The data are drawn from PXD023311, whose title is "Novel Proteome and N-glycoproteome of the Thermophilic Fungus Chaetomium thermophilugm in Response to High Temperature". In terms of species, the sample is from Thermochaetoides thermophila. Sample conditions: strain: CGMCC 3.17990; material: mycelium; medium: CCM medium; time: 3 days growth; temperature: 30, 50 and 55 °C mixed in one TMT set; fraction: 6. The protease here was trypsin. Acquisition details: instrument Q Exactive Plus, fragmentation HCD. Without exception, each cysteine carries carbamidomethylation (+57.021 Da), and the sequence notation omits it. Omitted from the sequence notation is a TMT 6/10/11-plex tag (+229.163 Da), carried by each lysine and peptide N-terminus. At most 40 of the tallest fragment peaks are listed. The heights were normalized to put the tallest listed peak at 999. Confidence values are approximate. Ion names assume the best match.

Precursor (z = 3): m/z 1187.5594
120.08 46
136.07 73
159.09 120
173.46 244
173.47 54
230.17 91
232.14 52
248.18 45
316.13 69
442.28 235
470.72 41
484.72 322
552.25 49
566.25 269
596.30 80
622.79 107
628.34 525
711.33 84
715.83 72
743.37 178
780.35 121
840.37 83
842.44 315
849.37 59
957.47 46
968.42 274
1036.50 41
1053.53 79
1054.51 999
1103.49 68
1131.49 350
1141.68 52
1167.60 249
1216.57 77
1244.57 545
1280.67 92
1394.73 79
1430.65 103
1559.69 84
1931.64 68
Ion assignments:
  232.14 y2 +GR
  442.28 y4 +PL
  628.34 y6 +GE
  743.37 y7 +N(deam)
  842.44 y8 +V
  957.47 y9 +D
  1054.51 y10 +P
  1167.60 y11 +I
  1280.67 y12 +I
  1394.73 y13 +N
  596.30 b3 +HND
  711.33 b4 +D
  840.37 b5 +E
  968.42 b6 +Q
  484.72 b6++
  1131.49 b7 +Y
  566.25 b7++
  1244.57 b8 +I
  622.79 b8++
  1430.65 b9 +W
  715.83 b9++
  1559.69 b10 +E
  780.35 b10++
  470.72 y9-NH3++
  1036.50 y10-H2O
  1103.49 a7
  1216.57 a8
  316.13 internal-WE
  120.08 imm. F
  136.07 imm. Y
  159.09 imm. W
  230.17 tag ion
ID: HNDDEQYIWESSAGGTFNIIPDVN(deam)GEPLGR
Confidence: firm, 99%
Precursor mass error: -3.7 ppm | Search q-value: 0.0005 | Source protein: Heat shock protein hsp90-like protein (CTHT_0068330, G0SH15) | Organism: Chaetomium thermophilum | Observed mass: 3559.656 Da | Residues whose order the peaks leave open: H1-D3, S11-F17, G25-E26, P27-L28, G29-R30